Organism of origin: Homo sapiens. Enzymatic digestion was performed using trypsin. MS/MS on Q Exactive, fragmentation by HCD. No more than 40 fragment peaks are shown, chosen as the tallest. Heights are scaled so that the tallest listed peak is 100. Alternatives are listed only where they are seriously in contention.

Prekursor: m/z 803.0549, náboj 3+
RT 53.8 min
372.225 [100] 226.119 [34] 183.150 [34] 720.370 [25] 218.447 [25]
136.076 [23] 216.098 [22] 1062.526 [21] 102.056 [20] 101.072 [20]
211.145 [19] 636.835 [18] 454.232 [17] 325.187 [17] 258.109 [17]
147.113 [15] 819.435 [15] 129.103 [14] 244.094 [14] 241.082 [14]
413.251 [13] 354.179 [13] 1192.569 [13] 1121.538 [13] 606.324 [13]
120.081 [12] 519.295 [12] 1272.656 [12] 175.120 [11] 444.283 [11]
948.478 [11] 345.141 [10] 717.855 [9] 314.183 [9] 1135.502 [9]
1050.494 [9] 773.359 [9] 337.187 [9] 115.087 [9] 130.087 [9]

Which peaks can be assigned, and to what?
101.072: a1, 102.056: imm. E, 120.081: imm. F, 129.103: y1-H2O, 130.087: y1-NH3, 136.076: imm. Y, 147.113: y1, 183.150: int PL-CO, 211.145: int PL, 216.098: int SQ, 226.119: int PQ, 244.094: int NE, 258.109: int QE, 325.187: int PLN, 345.141: int QES, 354.179: b2-NH3, 372.225: y3, 454.232: int EPLN, 519.295: y4, 606.324: y5, 636.835: y11^2, 720.370: y6, 773.359: b5-H2O, 819.435: y7, 948.478: y8, 1062.526: y9, 1135.502: b8, 1272.656: y11

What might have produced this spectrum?
#1 QK(+114.04)YQESQEPLNEVNSFPQK - 0.99